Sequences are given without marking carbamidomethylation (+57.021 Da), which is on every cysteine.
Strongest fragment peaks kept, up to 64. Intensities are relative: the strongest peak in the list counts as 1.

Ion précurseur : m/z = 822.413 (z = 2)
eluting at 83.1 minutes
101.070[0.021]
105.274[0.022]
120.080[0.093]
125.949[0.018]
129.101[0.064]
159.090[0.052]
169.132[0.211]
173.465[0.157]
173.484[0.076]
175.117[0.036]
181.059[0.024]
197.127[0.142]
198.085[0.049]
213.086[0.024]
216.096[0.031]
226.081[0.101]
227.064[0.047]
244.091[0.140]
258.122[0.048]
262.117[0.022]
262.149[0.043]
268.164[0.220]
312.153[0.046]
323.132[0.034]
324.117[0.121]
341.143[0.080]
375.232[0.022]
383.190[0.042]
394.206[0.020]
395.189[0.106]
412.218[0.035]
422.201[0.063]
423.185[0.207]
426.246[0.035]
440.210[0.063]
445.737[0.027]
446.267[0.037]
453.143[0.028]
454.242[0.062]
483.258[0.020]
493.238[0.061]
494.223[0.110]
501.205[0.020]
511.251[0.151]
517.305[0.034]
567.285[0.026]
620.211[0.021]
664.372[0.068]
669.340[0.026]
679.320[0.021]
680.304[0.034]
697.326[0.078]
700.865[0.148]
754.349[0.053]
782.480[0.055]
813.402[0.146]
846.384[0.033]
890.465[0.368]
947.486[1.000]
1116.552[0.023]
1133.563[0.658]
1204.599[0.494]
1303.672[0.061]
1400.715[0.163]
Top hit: QDPVAWGPEFAAISR
Posterior probability: 0.99
Calculated monoisotopic mass: 1642.8104 Da | Share of listed intensity explained: 87% | Neutral mass: 1642.811 Da
Fragment ions:
m/z 175.117: y1
m/z 262.149: y2
m/z 375.232: y3
m/z 446.267: y4
m/z 517.305: y5
m/z 664.372: y6
m/z 890.465: y8
m/z 445.737: y8 2+
m/z 947.486: y9
m/z 1133.563: y10
m/z 567.285: y10 2+
m/z 1204.599: y11
m/z 1303.672: y12
m/z 1400.715: y13
m/z 700.865: y13 2+
m/z 244.091: b2
m/z 341.143: b3
m/z 440.210: b4
m/z 511.251: b5
m/z 697.326: b6
m/z 754.349: b7
m/z 226.081: b2-H2O
m/z 227.064: b2-NH3
m/z 323.132: b3-H2O
m/z 324.117: b3-NH3
m/z 422.201: b4-H2O
m/z 423.185: b4-NH3
m/z 493.238: b5-H2O
m/z 494.223: b5-NH3
m/z 679.320: b6-H2O
m/z 680.304: b6-NH3
m/z 101.070: a1
m/z 216.096: a2
m/z 412.218: a4
m/z 813.402: parent-H2O 2+
m/z 169.132: internal PV-CO
m/z 197.127: internal PV
m/z 213.086: internal DP
m/z 258.122: internal AW
m/z 268.164: internal PVA
m/z 312.153: internal DPV
m/z 383.190: internal DPVA
m/z 454.242: internal PVAW
m/z 120.080: immonium F
m/z 159.090: immonium W

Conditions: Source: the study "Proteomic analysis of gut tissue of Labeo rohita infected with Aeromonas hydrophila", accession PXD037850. Sampled organism(s): Labeo rohita. Experimental condition: material: intestine tissue; treatment: vehicle (PBS injection); time: 48 hours post infection. Protein cleavage by trypsin. Spectra were recorded on Orbitrap Fusion using HCD fragmentation.